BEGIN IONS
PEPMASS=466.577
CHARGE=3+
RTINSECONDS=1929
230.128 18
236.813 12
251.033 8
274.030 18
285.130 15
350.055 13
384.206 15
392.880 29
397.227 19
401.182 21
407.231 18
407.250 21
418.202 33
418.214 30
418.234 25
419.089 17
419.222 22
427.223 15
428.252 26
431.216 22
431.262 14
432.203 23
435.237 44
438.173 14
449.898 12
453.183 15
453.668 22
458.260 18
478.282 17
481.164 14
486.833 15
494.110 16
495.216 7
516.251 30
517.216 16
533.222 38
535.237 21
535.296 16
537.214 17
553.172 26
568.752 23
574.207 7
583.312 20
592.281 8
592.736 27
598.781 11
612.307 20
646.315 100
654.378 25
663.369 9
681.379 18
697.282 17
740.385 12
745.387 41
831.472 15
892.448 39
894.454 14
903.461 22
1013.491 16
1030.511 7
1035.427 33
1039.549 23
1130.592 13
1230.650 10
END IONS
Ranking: {"APTVHFVLDQDR": 0.99}
Formula: C62H96N18O19
Monoisotopic mass: 1396.7099 Da
Bonds covered: 6 of 11
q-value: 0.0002
Source protein: Cation/multidrug efflux pump acrB4 (acrB4, A0A0H3C9A9)
Taxon: Caulobacter vibrioides
Observed mass: 1396.709 Da
Order not fixed by the main ion series: A1-H5, Q10-D11
Fragment ions: [(401.18, "y3-NH3"), (418.20, "y3"), (435.24, "PTVH internal"), (533.22, "y4"), (612.31, "b11(2+)"), (646.32, "y5"), (745.39, "y6"), (892.45, "y7")]

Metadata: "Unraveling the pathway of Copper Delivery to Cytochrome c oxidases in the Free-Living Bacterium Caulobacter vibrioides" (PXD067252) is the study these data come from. The sample under study is from Caulobacter vibrioides NA1000. Sample details: strain: NA1000; material: whole cells. Digestion enzyme: trypsin. Run on timsTOF Pro.